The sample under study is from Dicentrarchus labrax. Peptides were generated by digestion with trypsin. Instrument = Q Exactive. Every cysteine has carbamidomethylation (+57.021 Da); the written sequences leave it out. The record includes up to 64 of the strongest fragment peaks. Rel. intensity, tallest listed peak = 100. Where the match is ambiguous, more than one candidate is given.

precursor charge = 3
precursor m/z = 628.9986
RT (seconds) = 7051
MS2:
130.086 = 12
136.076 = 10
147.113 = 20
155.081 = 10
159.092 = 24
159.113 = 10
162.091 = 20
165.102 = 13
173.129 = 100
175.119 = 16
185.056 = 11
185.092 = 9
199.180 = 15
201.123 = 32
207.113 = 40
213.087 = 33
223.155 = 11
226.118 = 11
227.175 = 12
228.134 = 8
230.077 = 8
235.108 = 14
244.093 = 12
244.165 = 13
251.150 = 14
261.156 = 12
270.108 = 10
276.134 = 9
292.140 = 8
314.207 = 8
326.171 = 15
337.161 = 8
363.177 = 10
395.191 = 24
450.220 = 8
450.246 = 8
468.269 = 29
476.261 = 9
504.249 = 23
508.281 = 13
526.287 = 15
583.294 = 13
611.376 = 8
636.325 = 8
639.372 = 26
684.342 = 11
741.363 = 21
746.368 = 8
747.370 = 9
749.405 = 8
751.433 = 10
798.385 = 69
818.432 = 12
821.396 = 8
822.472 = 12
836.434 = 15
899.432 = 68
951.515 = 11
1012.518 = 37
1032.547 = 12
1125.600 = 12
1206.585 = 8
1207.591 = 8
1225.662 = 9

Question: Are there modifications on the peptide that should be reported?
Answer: No, there is none to report.

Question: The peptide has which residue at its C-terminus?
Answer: Arginine, written R.

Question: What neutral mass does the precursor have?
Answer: Computed: 1883.974 Da. Method: (m/z − 1.00728) × 3.

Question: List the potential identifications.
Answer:
1) FSPDLSLLLTGGTDGHVR (0.99)

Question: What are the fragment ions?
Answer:
y1	175.12
y4	468.27
y5	583.29
y6	684.34
y7	741.36
y8	798.39
y9	899.43
y9++	450.22
y10	1012.52
y11	1125.60
b2	235.11
a2	207.11
int LSL	314.21
int PDL	326.17
int PDLSL	526.29
int PDLSLL	639.37